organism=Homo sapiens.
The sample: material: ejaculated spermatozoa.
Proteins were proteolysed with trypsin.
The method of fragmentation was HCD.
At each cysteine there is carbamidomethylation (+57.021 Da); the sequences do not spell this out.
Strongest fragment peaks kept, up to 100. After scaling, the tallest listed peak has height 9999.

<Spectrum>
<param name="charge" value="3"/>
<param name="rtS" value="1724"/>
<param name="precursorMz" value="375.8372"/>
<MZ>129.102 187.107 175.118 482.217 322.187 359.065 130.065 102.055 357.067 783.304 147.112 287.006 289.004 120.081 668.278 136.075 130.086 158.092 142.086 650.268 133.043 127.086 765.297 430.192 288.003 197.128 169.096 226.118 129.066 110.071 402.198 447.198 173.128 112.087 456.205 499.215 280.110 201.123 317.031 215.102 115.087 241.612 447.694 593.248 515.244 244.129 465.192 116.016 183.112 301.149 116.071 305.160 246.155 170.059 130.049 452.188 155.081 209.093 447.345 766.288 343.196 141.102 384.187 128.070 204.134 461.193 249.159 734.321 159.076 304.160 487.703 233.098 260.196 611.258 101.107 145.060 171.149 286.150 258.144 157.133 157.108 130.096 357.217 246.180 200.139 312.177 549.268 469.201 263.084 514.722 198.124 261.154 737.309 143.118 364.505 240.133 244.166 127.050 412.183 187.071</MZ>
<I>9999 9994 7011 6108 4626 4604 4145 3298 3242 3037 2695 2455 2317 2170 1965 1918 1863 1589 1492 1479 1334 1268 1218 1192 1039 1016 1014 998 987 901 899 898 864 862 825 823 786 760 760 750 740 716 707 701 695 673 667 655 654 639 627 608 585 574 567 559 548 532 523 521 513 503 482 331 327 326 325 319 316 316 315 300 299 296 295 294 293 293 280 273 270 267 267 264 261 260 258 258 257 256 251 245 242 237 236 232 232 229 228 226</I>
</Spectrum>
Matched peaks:
101.107: K immonium
102.055: E immonium
112.087: R-NH3 immonium
120.081: F immonium
133.043: C(cam) immonium
157.108: y1-H2O
158.092: y1-NH3
175.118: y1
187.107: a2
215.102: b2
233.098: y3-NH3 2+
241.612: y3 2+
301.149: int(KN[Deamidated]G)
305.160: y2-NH3
322.187: y2
343.196: b3
430.192: int(KN[Deamidated]GE)
447.198: y7-H2O 2+
447.694: y7-NH3 2+
456.205: y7 2+
465.192: y3-NH3
482.217: y3
515.244: b5
593.248: y4-H2O
611.258: y4
650.268: y5-H2O
668.278: y5
765.297: y6-H2O
783.304: y6
What it could be:
1. DVKN[Deamidated]GECFR 99%
Theoretical neutral mass: 1124.4921 Da
Matched intensity: 46%
Cleavages seen: 7 of 8
Source protein: Glycine--tRNA ligase (GARS1, P41250)
Position in protein: 205-213
Taxon: Homo sapiens
Measured neutral mass: 1124.490 Da
Order not shown by the fragments: D1-V2